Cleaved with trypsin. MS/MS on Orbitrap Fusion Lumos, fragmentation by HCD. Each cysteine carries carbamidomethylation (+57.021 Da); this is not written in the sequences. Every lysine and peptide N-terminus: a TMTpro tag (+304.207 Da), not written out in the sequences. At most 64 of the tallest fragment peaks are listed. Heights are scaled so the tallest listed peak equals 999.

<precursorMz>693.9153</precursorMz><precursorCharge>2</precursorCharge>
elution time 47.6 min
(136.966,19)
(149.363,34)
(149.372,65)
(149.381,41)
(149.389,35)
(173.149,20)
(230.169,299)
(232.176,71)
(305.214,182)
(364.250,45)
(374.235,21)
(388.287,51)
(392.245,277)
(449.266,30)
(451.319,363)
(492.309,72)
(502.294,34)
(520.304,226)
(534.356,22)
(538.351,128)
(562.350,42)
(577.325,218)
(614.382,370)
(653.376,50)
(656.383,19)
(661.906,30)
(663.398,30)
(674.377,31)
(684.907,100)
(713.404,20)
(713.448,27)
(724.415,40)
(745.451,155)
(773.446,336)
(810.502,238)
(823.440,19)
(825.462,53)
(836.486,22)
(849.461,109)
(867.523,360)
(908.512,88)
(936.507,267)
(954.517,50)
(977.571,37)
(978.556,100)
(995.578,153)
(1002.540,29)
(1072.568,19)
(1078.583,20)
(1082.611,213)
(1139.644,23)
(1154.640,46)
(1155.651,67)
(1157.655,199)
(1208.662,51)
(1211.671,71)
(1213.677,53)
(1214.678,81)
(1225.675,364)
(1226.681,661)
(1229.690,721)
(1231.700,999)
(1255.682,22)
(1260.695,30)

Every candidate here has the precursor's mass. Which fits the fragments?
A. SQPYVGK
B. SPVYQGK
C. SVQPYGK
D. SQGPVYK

D, that is, SQGPVYK.

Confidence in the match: confident
Peak labels:
  305.214 tag ion
  364.250 a1
  392.245 b1
  451.319 y1
  492.309 a2
  502.294 b2-H2O
  520.304 b2
  577.325 b3
  614.382 y2
  674.377 b4
  684.907 p-H2O++
  713.448 y3
  745.451 a5
  773.446 b5
  810.502 y4
  867.523 y5
  908.512 a6
  936.507 b6
  978.556 y6-NH3
  995.578 y6